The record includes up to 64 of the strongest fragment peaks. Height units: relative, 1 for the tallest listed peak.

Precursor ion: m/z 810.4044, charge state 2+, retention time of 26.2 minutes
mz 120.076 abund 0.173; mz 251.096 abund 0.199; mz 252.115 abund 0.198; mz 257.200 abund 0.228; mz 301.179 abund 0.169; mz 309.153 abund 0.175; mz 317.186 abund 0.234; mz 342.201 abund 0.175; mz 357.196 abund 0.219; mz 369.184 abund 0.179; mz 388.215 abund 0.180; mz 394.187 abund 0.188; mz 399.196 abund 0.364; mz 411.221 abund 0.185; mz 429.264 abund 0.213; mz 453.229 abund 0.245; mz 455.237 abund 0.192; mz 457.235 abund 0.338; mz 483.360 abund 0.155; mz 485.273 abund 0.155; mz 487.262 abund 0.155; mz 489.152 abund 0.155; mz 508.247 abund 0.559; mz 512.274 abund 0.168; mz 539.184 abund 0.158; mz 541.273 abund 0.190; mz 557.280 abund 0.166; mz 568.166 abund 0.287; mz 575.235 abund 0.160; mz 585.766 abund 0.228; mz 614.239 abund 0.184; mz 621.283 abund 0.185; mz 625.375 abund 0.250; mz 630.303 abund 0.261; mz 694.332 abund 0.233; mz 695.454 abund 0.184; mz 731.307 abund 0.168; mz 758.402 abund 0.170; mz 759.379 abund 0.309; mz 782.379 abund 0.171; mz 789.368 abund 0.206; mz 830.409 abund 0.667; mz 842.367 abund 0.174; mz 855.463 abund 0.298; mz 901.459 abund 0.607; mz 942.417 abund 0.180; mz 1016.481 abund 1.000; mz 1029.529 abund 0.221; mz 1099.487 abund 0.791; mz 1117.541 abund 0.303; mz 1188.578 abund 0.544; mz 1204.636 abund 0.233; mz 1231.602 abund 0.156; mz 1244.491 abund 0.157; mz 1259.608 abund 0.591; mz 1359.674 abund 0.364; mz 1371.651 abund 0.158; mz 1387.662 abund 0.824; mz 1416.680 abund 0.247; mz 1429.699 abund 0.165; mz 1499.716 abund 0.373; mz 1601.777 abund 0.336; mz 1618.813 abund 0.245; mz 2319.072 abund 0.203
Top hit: DLRSWTAADTAAQIT
Probability correct: 0.99
Chemical formula: C69H110N20O25
Error: -0.5 ppm
Matched intensity: 34%
Bonds covered: 8 of 14
Order taken from the database: D1-T6, I14-T15
Fragment annotation:
- 759.379: b6
- 830.409: b7
- 901.459: b8
- 1016.481: b9
- 1117.541: b10
- 1188.578: b11
- 1259.608: b12
- 630.303: b12++
- 1387.662: b13
- 694.332: b13++
- 485.273: y5-H2O
- 1231.602: a12
- 1359.674: a13

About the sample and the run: Sample origin: Homo sapiens. Recorded for this sample: run type: fraction series; strain: IHW09052; material: HLA-homozygous B lymphoblastoid cells; medium: RPMI with 15% fetal bovine serum and sodium pyruvate; extract: HLA-DQ-bound peptides (SPVL3 antibody affinity eluate); fraction: RP-HPLC fraction 22. The experiment did not involve protease digestion of the sample. Analysis was carried out on TripleTOF 5600.